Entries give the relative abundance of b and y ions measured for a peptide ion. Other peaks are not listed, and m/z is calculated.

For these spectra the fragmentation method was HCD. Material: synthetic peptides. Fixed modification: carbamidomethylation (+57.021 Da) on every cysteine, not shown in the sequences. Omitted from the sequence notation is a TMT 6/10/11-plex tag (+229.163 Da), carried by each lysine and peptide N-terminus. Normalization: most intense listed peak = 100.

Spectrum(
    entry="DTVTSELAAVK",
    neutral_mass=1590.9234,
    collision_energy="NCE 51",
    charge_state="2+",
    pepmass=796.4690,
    masses=[345.20, 446.24, 545.31, 376.28, 862.44, 646.36, 733.39, 475.34, 546.38, 617.42, 975.52],
    heights=[100, 66, 28, 26, 20, 19, 14, 6, 4, 4, 4],
    ion=["b1", "b2", "b3", "y1", "b6", "b4", "b5", "y2", "y3", "y4", "b7"]
)

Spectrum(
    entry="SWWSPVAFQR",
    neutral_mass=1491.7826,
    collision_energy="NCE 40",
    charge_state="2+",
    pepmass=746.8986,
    masses=[317.20, 175.12, 776.39, 503.28, 717.40, 689.36, 804.44, 990.52, 972.51, 1043.55, 521.28, 1176.59, 450.25, 303.18, 1318.68, 620.35, 1190.62, 873.45, 359.21],
    heights=[100, 92, 70, 66, 50, 44, 43, 30, 20, 20, 18, 18, 14, 12, 8, 5, 5, 3, 2],
    ion=["b1", "y1", "b4", "b2", "y6", "b3", "y7", "y8", "b6", "b7", "y4", "y9", "y3", "y2", "b9", "y5", "b8", "b5", "y6++"]
)

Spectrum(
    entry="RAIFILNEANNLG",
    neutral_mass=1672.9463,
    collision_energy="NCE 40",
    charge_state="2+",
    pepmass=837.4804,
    masses=[593.86, 529.34, 472.32, 717.46, 629.38, 830.54, 943.63, 686.40, 1057.67, 1186.71, 570.39, 743.42, 457.31, 386.27],
    heights=[100, 78, 48, 44, 40, 33, 27, 23, 23, 18, 15, 12, 11, 10],
    ion=["b8++", "b7++", "b6++", "b4", "b9++", "b5", "b6", "b10++", "b7", "b8", "b3", "b11++", "b2", "b1"]
)

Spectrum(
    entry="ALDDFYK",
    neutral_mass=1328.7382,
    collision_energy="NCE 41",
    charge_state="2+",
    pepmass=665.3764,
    masses=[644.35, 301.21, 529.32, 376.28, 686.41, 539.34, 791.41, 414.29, 801.43, 916.46, 954.48, 1029.55],
    heights=[100, 59, 43, 40, 33, 25, 20, 18, 17, 9, 6, 6],
    ion=["b4", "b1", "b3", "y1", "y3", "y2", "b5", "b2", "y4", "y5", "b6", "y6"]
)

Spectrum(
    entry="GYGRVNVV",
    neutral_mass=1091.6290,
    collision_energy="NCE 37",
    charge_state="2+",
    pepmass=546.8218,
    masses=[332.19, 438.75, 450.26, 507.28, 488.28, 217.15, 287.19, 118.09, 643.39, 806.45, 381.73, 876.49, 331.20, 586.37, 762.45, 663.38],
    heights=[100, 86, 53, 40, 38, 29, 26, 17, 14, 14, 9, 5, 3, 3, 3, 2],
    ion=["b4++", "b6++", "b2", "b3", "b7++", "y2", "b1", "y1", "y6", "y7", "b5++", "b6", "y3", "y5", "b5", "b4"]
)

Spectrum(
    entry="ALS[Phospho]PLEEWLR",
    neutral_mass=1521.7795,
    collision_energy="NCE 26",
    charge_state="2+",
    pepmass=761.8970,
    masses=[942.50, 603.32, 474.28, 301.21, 414.29, 175.12, 920.47, 732.37, 1049.51, 581.29, 791.43, 288.20, 1348.68, 1222.59, 1235.59, 1109.50],
    heights=[100, 22, 20, 19, 18, 17, 12, 9, 9, 8, 6, 4, 4, 3, 3, 2],
    ion=["y7", "y4", "y3", "b1", "b2", "y1", "b6", "y5", "b7", "b3", "b5", "y2", "b9", "y9", "b8", "y8"]
)

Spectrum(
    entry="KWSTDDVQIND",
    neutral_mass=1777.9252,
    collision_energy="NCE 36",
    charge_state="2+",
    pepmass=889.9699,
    masses=[596.32, 709.89, 645.86, 538.81, 1191.64, 248.09, 587.43, 766.43, 1290.71, 1418.77, 823.45, 1076.61, 361.17, 773.51, 860.54],
    heights=[100, 78, 36, 22, 17, 8, 8, 7, 7, 6, 3, 3, 2, 2, 1],
    ion=["b6++", "b8++", "b7++", "b5++", "b6", "y2", "b1", "b9++", "b7", "b8", "b10++", "b5", "y3", "b2", "b3"]
)

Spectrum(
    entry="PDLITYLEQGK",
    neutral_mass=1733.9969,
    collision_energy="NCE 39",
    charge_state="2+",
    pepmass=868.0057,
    masses=[442.25, 555.33, 433.30, 668.42, 561.36, 376.28, 690.40, 1067.59, 769.47, 803.48, 932.53, 966.55, 1045.61, 1174.66, 1180.68, 1293.76, 1302.71],
    heights=[100, 39, 30, 24, 22, 15, 14, 14, 13, 12, 10, 9, 7, 6, 5, 5, 2],
    ion=["b2", "b3", "y2", "b4", "y3", "y1", "y4", "y7", "b5", "y5", "b6", "y6", "b7", "b8", "y8", "y9", "b9"]
)

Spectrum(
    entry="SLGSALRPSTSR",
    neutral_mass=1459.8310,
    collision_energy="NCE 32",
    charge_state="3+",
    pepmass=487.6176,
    masses=[547.28, 645.38, 457.78, 643.87, 175.12, 574.34, 600.35, 572.83, 274.15, 758.46, 450.23, 516.28, 317.20, 549.83, 430.29, 363.20, 262.15, 352.20, 408.74],
    heights=[100, 55, 42, 37, 25, 25, 15, 14, 13, 12, 8, 8, 6, 6, 5, 3, 2, 2, 2],
    ion=["y5", "b5", "b7++", "b11++", "y1", "b4", "b10++", "y11++", "y5++", "b6", "y4", "y10++", "b1", "b9++", "b2", "y3", "y2", "y6++", "y7++"]
)